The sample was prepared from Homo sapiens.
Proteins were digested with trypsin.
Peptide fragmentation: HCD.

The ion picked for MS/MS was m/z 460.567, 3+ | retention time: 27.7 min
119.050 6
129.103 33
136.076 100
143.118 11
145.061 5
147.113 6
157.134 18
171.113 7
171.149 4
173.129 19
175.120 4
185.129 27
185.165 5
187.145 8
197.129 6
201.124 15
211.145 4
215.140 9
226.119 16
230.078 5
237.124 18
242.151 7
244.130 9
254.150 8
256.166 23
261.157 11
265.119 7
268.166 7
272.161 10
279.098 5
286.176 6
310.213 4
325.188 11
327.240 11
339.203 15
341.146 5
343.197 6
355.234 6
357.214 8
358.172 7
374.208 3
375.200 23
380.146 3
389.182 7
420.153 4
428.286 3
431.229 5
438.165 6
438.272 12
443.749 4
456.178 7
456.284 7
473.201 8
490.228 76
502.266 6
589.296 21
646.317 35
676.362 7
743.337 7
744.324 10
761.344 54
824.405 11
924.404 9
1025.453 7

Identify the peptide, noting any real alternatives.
{"LAAVTYN(+0.98)GVDNNK": "99%"}

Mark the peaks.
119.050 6 ?
129.103 33 y(1)-H2O+
136.076 100 imm Y
143.118 11 int AV-CO
145.061 5 ?
147.113 6 y(1)+
157.134 18 a(2)+
171.113 7 int AV
171.149 4 ?
173.129 19 int VT-CO
175.120 4 ?
185.129 27 b(2)+
185.165 5 ?
187.145 8 ?
197.129 6 ?
201.124 15 int VT
211.145 4 ?
215.140 9 ?
226.119 16 ?
230.078 5 int DN
237.124 18 int TY-CO
242.151 7 int AAV
244.130 9 y(2)-NH3+
254.150 8 int AVT-H2O
256.166 23 b(3)+
261.157 11 y(2)+
265.119 7 int TY
268.166 7 ?
272.161 10 int AVT
279.098 5 int YN(+0.98)
286.176 6 ?
310.213 4 ?
325.188 11 ?
327.240 11 a(4)+
339.203 15 ?
341.146 5 ?
343.197 6 int AAVT
355.234 6 b(4)+
357.214 8 ?
358.172 7 y(3)-NH3+
374.208 3 ?
375.200 23 y(3)+
380.146 3 int TYN(+0.98)
389.182 7 ?
420.153 4 ?
428.286 3 a(5)+
431.229 5 ?
438.165 6 ?
438.272 12 b(5)-H2O+
443.749 4 ?
456.178 7 ?
456.284 7 b(5)+
473.201 8 y(4)-NH3+
490.228 76 y(4)+
502.266 6 ?
589.296 21 y(5)+
646.317 35 y(6)+
676.362 7 ?
743.337 7 y(7)-H2O+
744.324 10 y(7)-NH3+
761.344 54 y(7)+
824.405 11 ?
924.404 9 y(8)+
1025.453 7 y(9)+

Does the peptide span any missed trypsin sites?
No, none.